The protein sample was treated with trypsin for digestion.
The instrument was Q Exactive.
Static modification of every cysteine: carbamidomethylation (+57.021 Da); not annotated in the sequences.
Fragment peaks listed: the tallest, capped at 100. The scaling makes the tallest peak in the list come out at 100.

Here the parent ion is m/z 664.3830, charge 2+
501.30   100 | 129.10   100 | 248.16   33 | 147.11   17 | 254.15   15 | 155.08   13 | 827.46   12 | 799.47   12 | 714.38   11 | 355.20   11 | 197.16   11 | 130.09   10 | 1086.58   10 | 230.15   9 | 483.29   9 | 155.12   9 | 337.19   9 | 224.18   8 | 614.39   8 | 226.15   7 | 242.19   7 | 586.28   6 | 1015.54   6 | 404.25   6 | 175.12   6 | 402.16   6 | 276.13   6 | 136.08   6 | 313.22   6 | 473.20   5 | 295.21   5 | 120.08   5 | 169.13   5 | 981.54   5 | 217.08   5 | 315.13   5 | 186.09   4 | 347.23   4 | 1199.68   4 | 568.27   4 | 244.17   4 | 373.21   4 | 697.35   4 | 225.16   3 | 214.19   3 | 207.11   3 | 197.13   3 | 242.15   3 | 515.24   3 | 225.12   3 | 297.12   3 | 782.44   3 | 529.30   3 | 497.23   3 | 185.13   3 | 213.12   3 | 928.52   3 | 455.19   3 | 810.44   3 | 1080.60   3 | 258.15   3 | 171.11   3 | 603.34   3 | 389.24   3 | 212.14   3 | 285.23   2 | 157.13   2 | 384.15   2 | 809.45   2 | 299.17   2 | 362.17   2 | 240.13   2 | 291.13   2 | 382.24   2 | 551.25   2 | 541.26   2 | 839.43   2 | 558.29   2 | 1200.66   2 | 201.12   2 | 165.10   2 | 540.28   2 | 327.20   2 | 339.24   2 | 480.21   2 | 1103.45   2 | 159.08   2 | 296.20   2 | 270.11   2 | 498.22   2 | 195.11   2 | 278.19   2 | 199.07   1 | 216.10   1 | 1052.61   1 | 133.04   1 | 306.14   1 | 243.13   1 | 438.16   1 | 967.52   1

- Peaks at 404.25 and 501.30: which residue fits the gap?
  Delta = 97.05; match: proline (P) (residue mass 97.05).

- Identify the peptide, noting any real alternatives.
  KLASEGQIPGVTK
Est. probability: 99%

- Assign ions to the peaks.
  - 129.10: y1-H2O
- 130.09: y1-NH3
- 147.11: y1
- 155.08: internal PG
- 157.13: internal LA-CO
- 159.08: internal AS
- 185.13: internal LA
- 186.09: internal GQ
- 199.07: internal SE-H2O
- 201.12: internal VT
- 214.19: a2
- 217.08: internal SE
- 224.18: b2-H2O
- 225.16: b2-NH3
- 230.15: y2-H2O
- 240.13: internal GVT-H2O
- 242.15: internal QI
- 242.19: b2
- 248.16: y2
- 254.15: internal PGV
- 258.15: internal GVT
- 285.23: a3
- 295.21: b3-H2O
- 296.20: b3-NH3
- 297.12: internal EGQ-H2O
- 299.17: internal GQI
- 313.22: b3
- 315.13: internal EGQ
- 347.23: y3
- 355.20: internal PGVT
- 382.24: b4-H2O
- 402.16: internal SEGQ
- 404.25: y4
- 483.29: y5-H2O
- 501.30: y5
- 529.30: b5
- 614.39: y6
- 697.35: b7-NH3
- 714.38: b7
- 782.44: y8-NH3
- 799.47: y8
- 809.45: b8-H2O
- 810.44: b8-NH3
- 827.46: b8
- 928.52: y9
- 981.54: b10
- 1015.54: y10
- 1052.61: a11
- 1080.60: b11
- 1086.58: y11

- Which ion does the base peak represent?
  m/z 501.30: y5, the last 5 residues (PGVTK), charge 1+.

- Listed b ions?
  b2, b3, b5, b7, b8, b10 and b11.

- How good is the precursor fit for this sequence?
  The error is +0.6 ppm relative to the theoretical m/z of 664.3826.